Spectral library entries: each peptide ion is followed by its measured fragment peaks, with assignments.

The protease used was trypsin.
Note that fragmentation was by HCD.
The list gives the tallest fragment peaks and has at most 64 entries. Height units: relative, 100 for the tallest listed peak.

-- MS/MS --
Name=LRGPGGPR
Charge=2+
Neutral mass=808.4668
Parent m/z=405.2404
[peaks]
MZ=110.072 | height=16
MZ=112.088 | height=8 | label=imm. R-NH3
MZ=113.072 | height=3
MZ=115.087 | height=6
MZ=120.081 | height=2
MZ=127.087 | height=3 | label=int(GP-CO)
MZ=129.103 | height=15
MZ=130.087 | height=5
MZ=136.076 | height=3
MZ=140.082 | height=2
MZ=147.114 | height=2
MZ=152.083 | height=2
MZ=155.082 | height=2 | label=int(GP)
MZ=156.114 | height=2
MZ=158.093 | height=8 | label=y1-NH3
MZ=164.888 | height=2
MZ=175.119 | height=25 | label=y1
MZ=185.104 | height=6
MZ=199.109 | height=2
MZ=211.145 | height=8
MZ=212.140 | height=3
MZ=227.103 | height=2
MZ=237.135 | height=2
MZ=242.138 | height=2 | label=y5++
MZ=253.167 | height=50 | label=b2-NH3
MZ=255.146 | height=19 | label=y2-NH3
MZ=270.193 | height=17 | label=b2
MZ=272.172 | height=3 | label=y2
MZ=295.142 | height=2
MZ=303.656 | height=6
MZ=310.187 | height=2 | label=b3-NH3
MZ=312.168 | height=8 | label=y3-NH3
MZ=327.216 | height=3 | label=b3
MZ=329.195 | height=2 | label=y3
MZ=333.175 | height=2
MZ=340.187 | height=12 | label=y7-NH3++
MZ=348.699 | height=6 | label=y7++
MZ=359.184 | height=3
MZ=379.211 | height=2
MZ=384.230 | height=6
MZ=386.215 | height=7 | label=y4
MZ=387.723 | height=17
MZ=396.234 | height=2 | label=prec-H2O++
MZ=396.729 | height=16 | label=prec-NH3++
MZ=425.226 | height=2
MZ=481.289 | height=13 | label=b5
MZ=483.268 | height=16 | label=y5
MZ=505.254 | height=2
MZ=510.318 | height=11 | label=a6
MZ=522.279 | height=2
MZ=523.265 | height=6 | label=y6-NH3
MZ=538.312 | height=49 | label=b6
MZ=540.290 | height=100 | label=y6
MZ=556.324 | height=3
MZ=589.277 | height=2
MZ=628.410 | height=3
MZ=634.386 | height=2
MZ=635.364 | height=10 | label=b7
MZ=637.340 | height=4
MZ=652.389 | height=3
MZ=653.375 | height=12
MZ=672.357 | height=3
MZ=679.366 | height=26 | label=y7-NH3
MZ=756.013 | height=8
Confidence: 99%

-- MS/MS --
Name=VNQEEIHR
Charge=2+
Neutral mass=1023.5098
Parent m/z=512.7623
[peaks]
MZ=101.072 | height=12 | label=imm. Q
MZ=110.072 | height=16 | label=imm. H
MZ=127.087 | height=7
MZ=129.102 | height=6
MZ=132.077 | height=17
MZ=169.098 | height=27
MZ=175.119 | height=91 | label=y1
MZ=186.124 | height=12 | label=a2
MZ=197.092 | height=25 | label=b2-NH3
MZ=213.802 | height=11
MZ=213.815 | height=21
MZ=214.119 | height=36 | label=b2
MZ=226.082 | height=11
MZ=231.145 | height=6
MZ=241.082 | height=7
MZ=243.109 | height=21 | label=int(NQ)
MZ=251.151 | height=5 | label=int(IH)
MZ=252.146 | height=11
MZ=258.109 | height=6 | label=int(QE)
MZ=294.168 | height=6 | label=y2-H2O
MZ=295.151 | height=14 | label=y2-NH3
MZ=312.178 | height=61 | label=y2
MZ=325.152 | height=9 | label=b3-NH3
MZ=338.098 | height=5
MZ=342.178 | height=10 | label=b3
MZ=369.141 | height=5 | label=int(QEE-H2O)
MZ=370.124 | height=5
MZ=387.151 | height=6 | label=int(QEE)
MZ=388.196 | height=7
MZ=388.689 | height=6
MZ=397.201 | height=30 | label=y6-H2O++
MZ=397.694 | height=29 | label=y6-NH3++
MZ=408.235 | height=5 | label=y3-NH3
MZ=409.172 | height=8
MZ=411.199 | height=10
MZ=416.683 | height=5
MZ=425.196 | height=8
MZ=425.262 | height=49 | label=y3
MZ=433.710 | height=5
MZ=437.197 | height=8
MZ=437.691 | height=7
MZ=445.710 | height=33
MZ=454.715 | height=9 | label=y7-NH3++
MZ=463.230 | height=17 | label=y7++
MZ=468.712 | height=6
MZ=501.194 | height=6 | label=int(NQEE)
MZ=536.295 | height=16 | label=y4-H2O
MZ=537.276 | height=5 | label=y4-NH3
MZ=554.305 | height=86 | label=y4
MZ=665.337 | height=19 | label=y5-H2O
MZ=666.328 | height=7
MZ=683.347 | height=100 | label=y5
MZ=776.367 | height=5
MZ=777.362 | height=5
MZ=793.395 | height=19 | label=y6-H2O
MZ=794.383 | height=35 | label=y6-NH3
MZ=811.406 | height=81 | label=y6
MZ=821.390 | height=7
MZ=890.409 | height=5
MZ=891.398 | height=8
MZ=908.425 | height=14 | label=y7-NH3
MZ=919.388 | height=8
MZ=925.449 | height=50 | label=y7
MZ=936.418 | height=26
Confidence: 99%